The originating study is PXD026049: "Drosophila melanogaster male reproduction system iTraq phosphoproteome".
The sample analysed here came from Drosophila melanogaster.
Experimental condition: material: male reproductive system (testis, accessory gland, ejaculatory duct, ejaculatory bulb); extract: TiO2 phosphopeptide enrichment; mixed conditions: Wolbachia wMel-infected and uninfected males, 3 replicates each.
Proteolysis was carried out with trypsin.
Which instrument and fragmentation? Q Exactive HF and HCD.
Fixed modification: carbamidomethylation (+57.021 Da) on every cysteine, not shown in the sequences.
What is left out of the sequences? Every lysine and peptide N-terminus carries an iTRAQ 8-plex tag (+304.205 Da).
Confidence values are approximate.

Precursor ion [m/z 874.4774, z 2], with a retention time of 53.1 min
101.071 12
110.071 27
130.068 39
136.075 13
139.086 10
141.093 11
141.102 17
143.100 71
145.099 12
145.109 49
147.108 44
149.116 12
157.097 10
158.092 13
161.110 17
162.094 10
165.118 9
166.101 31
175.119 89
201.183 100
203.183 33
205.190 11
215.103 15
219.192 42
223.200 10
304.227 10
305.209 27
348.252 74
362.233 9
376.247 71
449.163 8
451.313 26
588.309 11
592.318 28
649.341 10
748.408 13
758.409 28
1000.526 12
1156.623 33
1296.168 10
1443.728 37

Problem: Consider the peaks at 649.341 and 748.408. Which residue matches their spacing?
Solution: The spacing comes out at 99.067. That corresponds to valine (V), residue mass 99.068.

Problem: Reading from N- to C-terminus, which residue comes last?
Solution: It is arginine (R).

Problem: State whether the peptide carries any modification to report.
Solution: No, nothing to report.

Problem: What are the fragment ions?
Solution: y1 +R 175.119 | y6 588.309 | y8 +GI 758.409 | y10 +IE 1000.526 | y12 +GV 1156.623 | b1 +A 376.247 | b3 +TD 592.318 | b4 +G 649.341 | b5 +V 748.408 | y1-NH3 158.092 | a1 348.252 | intact tag 305.209

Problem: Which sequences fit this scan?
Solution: ATDGVIEGIAIGGDR
Match confidence: 99%
Not ruled out: -

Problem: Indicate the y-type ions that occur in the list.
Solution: y1, y6, y8, y10 and y12.

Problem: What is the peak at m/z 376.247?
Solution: The ion b1 gives the peak at m/z 376.247; it corresponds to the first residue (A), charge 1+.